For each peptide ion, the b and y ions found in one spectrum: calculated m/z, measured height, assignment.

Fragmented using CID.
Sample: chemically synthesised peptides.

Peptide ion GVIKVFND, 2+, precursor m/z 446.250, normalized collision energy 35
134.045 | 7 y(1)
157.097 | 23 b(2)
248.088 | 31 y(2)
249.176 | 2 b(5)++
270.181 | 16 b(3)
322.710 | 2 b(6)++
368.205 | 36 y(6)++
379.732 | 25 b(7)++
395.156 | 14 y(3)
398.276 | 18 b(4)
417.740 | 11 y(7)++
494.225 | 15 y(4)
497.345 | 18 b(5)
622.320 | 36 y(5)
644.413 | 50 b(6)
735.404 | 100 y(6)
758.456 | 38 b(7)

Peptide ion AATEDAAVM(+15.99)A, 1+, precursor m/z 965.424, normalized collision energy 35
336.159 | 3 y(3)
407.196 | 3 y(4)
478.233 | 5 y(5)
488.199 | 5 b(5)
559.236 | 8 b(6)
593.260 | 5 y(6)
630.273 | 37 b(7)
722.303 | 3 y(7)
729.341 | 100 b(8)
823.350 | 9 y(8)
876.377 | 76 b(9)
894.387 | 1 y(9)

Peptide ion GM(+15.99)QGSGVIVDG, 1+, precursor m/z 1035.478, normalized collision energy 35
333.123 | 1 b(3)
477.176 | 5 b(5)
534.198 | 7 b(6)
633.266 | 22 b(7)
646.341 | 5 y(7)
703.362 | 12 y(8)
746.350 | 68 b(8)
831.421 | 24 y(9)
845.419 | 100 b(9)
960.445 | 78 b(10)
978.456 | 9 y(10)

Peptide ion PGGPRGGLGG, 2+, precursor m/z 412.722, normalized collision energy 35
133.061 | 21 y(2)
155.081 | 24 b(2)
212.103 | 12 b(3)
233.132 | 5 b(5)++
246.145 | 5 y(3)
261.643 | 3 b(6)++
290.154 | 8 b(7)++
303.166 | 2 y(4)
307.174 | 3 y(7)++
309.156 | 3 b(4)
335.685 | 14 y(8)++
346.696 | 72 b(8)++
360.188 | 8 y(5)
364.196 | 6 y(9)++
375.206 | 42 b(9)++
465.257 | 14 b(5)
516.289 | 3 y(6)
522.278 | 7 b(6)
579.300 | 15 b(7)
613.342 | 18 y(7)
670.363 | 62 y(8)
692.384 | 72 b(8)
727.385 | 100 y(9)
749.405 | 5 b(9)

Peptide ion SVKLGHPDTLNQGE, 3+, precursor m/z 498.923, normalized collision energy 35
148.060 | 5 y(1)
187.108 | 3 b(2)
205.082 | 12 y(2)
315.203 | 2 b(3)
333.140 | 5 y(3)
417.727 | 2 b(8)++
428.287 | 5 b(4)
447.183 | 5 y(4)
468.251 | 3 b(9)++
524.793 | 13 b(10)++
581.814 | 26 b(11)++
590.783 | 4 y(11)++
622.367 | 4 b(6)
645.844 | 51 b(12)++
674.354 | 100 b(13)++
704.365 | 2 y(13)++